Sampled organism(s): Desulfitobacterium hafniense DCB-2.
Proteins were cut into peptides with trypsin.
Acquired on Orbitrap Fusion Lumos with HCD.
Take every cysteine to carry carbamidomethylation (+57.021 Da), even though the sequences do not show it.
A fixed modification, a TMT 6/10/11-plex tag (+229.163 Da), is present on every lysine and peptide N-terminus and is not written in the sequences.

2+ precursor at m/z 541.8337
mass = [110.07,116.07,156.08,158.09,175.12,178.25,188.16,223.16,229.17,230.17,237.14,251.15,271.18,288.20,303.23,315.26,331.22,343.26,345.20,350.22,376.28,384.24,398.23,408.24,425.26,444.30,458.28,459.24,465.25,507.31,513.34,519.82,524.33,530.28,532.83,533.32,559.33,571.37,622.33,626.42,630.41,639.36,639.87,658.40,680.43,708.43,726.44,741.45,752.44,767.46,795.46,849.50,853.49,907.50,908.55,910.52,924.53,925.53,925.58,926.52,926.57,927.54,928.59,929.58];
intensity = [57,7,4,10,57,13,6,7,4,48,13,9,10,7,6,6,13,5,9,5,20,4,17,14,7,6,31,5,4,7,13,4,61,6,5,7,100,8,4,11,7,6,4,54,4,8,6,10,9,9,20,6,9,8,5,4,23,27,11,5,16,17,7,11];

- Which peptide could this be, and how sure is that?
  TLDVHIR
Match confidence: 99%

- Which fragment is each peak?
  559.33,b(3)
524.33,y(4)
175.12,y(1)
110.07,H immonium
658.40,b(4)
230.17,tag ion
795.46,b(5)
398.23,b(5)(2+)
408.24,y(3)-NH3
237.14,VH internal
331.22,b(1)
271.18,y(2)-NH3
158.09,y(1)-NH3
767.46,a(5)
251.15,HI internal
752.44,y(6)
288.20,y(2)
533.32,precursor-NH3(2+)
630.41,a(4)
507.31,y(4)-NH3
223.16,HI-CO internal
425.26,y(3)
303.23,a(1)
444.30,b(2)
639.36,y(5)
350.22,VHI internal
532.83,precursor-H2O(2+)
908.55,b(6)
465.25,LDVH internal
622.33,y(5)-NH3